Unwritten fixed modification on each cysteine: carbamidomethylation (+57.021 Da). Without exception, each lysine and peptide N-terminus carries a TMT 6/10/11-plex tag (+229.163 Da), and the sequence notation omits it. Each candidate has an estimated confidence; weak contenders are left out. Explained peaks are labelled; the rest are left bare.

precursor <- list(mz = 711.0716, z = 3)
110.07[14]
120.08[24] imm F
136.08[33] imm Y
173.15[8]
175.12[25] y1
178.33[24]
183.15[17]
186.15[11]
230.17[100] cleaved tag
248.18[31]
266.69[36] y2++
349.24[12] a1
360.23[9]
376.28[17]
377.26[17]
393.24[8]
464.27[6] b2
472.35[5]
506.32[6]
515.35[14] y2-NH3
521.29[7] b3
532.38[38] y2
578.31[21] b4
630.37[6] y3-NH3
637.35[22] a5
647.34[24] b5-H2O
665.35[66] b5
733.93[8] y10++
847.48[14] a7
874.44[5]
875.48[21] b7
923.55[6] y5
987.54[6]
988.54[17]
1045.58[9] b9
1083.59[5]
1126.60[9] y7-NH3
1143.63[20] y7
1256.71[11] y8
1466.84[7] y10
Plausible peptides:
* FSGGSPILGYYLDKR [99%]
Elemental formula: C94[13C]8H157N21[15N]2O26
Theoretical neutral mass: 2130.1879 Da
Precursor error: +2.4 ppm
Share of listed intensity explained: 73%
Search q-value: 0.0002
Organism: Homo sapiens
Order not fixed by the main ion series: F1-S2, P6-I7, Y11-D13

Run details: This one is from Homo sapiens. Sample conditions: material: lower extremity artery. The peptides come from proteins digested with trypsin. Which instrument and fragmentation? TripleTOF 5600 and HCD.